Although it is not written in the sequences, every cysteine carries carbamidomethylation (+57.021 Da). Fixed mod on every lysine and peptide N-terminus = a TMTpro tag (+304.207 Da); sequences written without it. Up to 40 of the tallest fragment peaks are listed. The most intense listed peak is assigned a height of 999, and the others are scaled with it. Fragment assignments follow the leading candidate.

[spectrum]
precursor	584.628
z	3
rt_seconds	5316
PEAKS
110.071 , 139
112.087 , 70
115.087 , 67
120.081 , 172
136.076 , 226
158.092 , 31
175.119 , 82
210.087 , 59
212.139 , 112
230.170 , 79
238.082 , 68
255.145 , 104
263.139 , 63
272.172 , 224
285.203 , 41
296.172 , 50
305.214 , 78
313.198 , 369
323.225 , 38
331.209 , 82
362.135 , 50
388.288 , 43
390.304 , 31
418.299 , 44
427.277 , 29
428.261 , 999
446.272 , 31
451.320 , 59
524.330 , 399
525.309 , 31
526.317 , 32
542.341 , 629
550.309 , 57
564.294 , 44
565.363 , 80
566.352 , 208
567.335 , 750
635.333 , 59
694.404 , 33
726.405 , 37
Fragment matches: y2 +PF = 263.139; y6 = 726.405; b3 +DGS = 564.294; b4 +A = 635.333; imm H = 110.071; imm R-NH3 = 112.087; imm F = 120.081; intact tag = 305.214
Call: DGSAFEDGLRHPF
Estimated confidence: tentative, 50%
Neutral mass: 1750.862 Da

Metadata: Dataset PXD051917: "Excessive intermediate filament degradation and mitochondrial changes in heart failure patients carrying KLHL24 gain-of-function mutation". This sample is of Homo sapiens origin. Digested with trypsin. The fragmentation method was HCD, and the measurements were made on Orbitrap Exploris 480.